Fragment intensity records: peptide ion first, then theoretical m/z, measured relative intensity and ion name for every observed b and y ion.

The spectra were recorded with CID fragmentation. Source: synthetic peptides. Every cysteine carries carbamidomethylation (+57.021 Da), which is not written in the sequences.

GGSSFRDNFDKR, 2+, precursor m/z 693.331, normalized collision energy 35
289.114  1 (b4)
303.214  55 (y2)
354.159  1 (b7(2+))
411.180  1 (b8(2+))
418.241  1 (y3)
436.183  1 (b5)
475.744  1 (y7(2+))
484.715  1 (b9(2+))
542.228  1 (b10(2+))
549.278  1 (y8(2+))
565.309  1 (y4)
592.284  2 (b6)
606.276  1 (b11(2+))
636.310  1 (y10(2+))
664.821  1 (y11(2+))
679.352  8 (y5)
707.311  9 (b7)
794.379  2 (y6)
821.354  1 (b8)
950.480  1 (y7)
968.422  1 (b9)
1083.449  100 (b10)
1097.549  1 (y8)
1184.581  1 (y9)
1211.544  11 (b11)

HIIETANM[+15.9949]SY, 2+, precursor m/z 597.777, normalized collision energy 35
182.081  12 (y1)
251.150  12 (b2)
269.113  38 (y2)
333.184  1 (b6(2+))
364.234  20 (b3)
390.206  2 (b7(2+))
416.149  14 (y3)
463.724  63 (b8(2+))
493.277  57 (b4)
507.240  100 (b9(2+))
530.192  41 (y4)
594.325  1 (b5)
601.229  1 (y5)
665.362  48 (b6)
702.276  37 (y6)
779.405  27 (b7)
831.319  18 (y7)
926.440  72 (b8)
944.403  2 (y8)
1013.472  35 (b9)
1057.487  1 (y9)

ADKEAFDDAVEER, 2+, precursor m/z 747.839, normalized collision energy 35
304.162  19 (y2)
315.166  6 (b3)
389.174  1 (b7(2+))
417.185  1 (y7(2+))
433.204  17 (y3)
444.209  31 (b4)
482.206  1 (b9(2+))
515.246  17 (b5)
532.273  10 (y4)
596.262  1 (b11(2+))
603.310  42 (y5)
654.807  91 (y11(2+))
662.314  21 (b6)
712.320  12 (y12(2+))
718.337  53 (y6)
777.341  26 (b7)
833.364  54 (y7)
892.368  22 (b8)
963.405  6 (b9)
980.432  78 (y8)
1051.469  100 (y9)
1062.474  15 (b10)
1180.512  53 (y10)
1191.516  15 (b11)
1308.607  1 (y11)
1320.559  7 (b12)
1423.634  1 (y12)